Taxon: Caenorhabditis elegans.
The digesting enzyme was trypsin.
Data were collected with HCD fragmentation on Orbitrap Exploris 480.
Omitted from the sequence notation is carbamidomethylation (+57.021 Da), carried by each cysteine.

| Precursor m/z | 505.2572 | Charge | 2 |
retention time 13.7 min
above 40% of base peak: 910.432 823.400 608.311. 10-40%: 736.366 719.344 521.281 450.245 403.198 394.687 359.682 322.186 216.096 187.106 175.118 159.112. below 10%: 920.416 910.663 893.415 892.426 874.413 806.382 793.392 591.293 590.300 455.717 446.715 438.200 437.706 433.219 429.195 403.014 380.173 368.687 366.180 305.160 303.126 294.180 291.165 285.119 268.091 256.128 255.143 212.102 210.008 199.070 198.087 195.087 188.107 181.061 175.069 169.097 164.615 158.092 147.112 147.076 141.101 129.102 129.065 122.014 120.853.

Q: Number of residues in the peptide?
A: Length: 9 residues.

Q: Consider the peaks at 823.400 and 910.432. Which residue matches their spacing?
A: The separation is 87.032, consistent with serine (S) at residue mass 87.032.

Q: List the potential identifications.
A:
* VSSQSAQFR | 0.99

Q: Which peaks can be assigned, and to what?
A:
147.076: internal-SS-CO
158.092: y1-NH3
159.112: a2
169.097: b2-H2O
175.069: internal-SS
175.118: y1
187.106: b2
188.107: b2 isotope
198.087: internal-SQ-H2O
216.096: internal-SQ
256.128: b3-H2O
285.119: internal-SSQ-H2O
303.126: internal-SSQ
305.160: y2-NH3
322.186: y2
359.682: y6-H2O 2+
368.687: y6 2+
403.198: y7-H2O 2+
433.219: y3-NH3
446.715: y8-H2O 2+
450.245: y3
455.717: y8 2+
521.281: y4
590.300: y5-H2O
608.311: y5
719.344: y6-NH3
736.366: y6
806.382: y7-NH3
823.400: y7
892.426: y8-H2O
893.415: y8-NH3
910.432: y8

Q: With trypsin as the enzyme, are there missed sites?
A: None present.

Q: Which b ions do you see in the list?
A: b2.

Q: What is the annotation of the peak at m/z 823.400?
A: That's y7 at m/z 823.400, in other words the last 7 residues (SQSAQFR), charge 1+.

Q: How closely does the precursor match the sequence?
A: The deviation from the calculated m/z of 505.2567 is +1.0 ppm.